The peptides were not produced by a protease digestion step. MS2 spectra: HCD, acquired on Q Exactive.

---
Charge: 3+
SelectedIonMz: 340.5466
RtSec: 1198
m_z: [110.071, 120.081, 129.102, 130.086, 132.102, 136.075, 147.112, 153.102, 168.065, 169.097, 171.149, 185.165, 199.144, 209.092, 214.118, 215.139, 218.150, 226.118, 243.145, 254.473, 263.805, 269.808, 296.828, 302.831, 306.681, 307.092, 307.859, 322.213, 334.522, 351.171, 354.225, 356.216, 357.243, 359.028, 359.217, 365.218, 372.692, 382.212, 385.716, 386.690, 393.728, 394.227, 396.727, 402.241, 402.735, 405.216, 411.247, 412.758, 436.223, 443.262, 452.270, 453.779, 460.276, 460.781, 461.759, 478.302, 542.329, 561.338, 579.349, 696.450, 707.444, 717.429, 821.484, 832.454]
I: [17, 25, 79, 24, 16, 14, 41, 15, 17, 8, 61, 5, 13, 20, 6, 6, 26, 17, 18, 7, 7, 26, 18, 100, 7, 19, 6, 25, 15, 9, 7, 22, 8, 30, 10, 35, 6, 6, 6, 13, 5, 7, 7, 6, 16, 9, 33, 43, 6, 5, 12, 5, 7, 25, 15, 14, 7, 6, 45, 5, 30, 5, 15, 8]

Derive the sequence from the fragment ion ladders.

The precursor at m/z 340.5466, charge 3+, has a neutral mass of 1018.618 Da.

For the y series, read from the C-terminus and start from water plus a proton (19.018):
y1 147.112: +128.094 = K
y2 218.150: +71.038 = A
y3 365.218: +147.068 = F
y4 478.302: +113.084 = L/I
y5 579.349: +101.047 = T
y6 707.444: +128.095 = K
y7 821.484: +114.040 = N
Between the last y ion and the whole peptide (MH+): 198.14 = perhaps V + V

b series read N-terminus first; origin at a proton (1.007):
b2 199.144: +198.137 = perhaps V + V
b(n) 542.329: +343.185 = an unread stretch

Result: [198.137 Da]NKTLFAK, incomplete where a mass is shown. I and L are not distinguished.

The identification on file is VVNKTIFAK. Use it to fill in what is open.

Gap 198.137 -> VV (198.137)
The peptide's calculated mass is 1018.618 Da.

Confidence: confident, 99%
Peak assignments:
147.112	y1
218.150	y2
365.218	y3
478.302	y4
579.349	y5
707.444	y6
354.225	y6++
821.484	y7
411.247	y7++
460.781	y8++
199.144	b2
542.329	b5
129.102	y1-H2O
130.086	y1-NH3
561.338	y5-H2O
402.241	y7-H2O++
402.735	y7-NH3++
452.270	y8-NH3++
171.149	a2
443.262	VNKT internal
120.081	imm F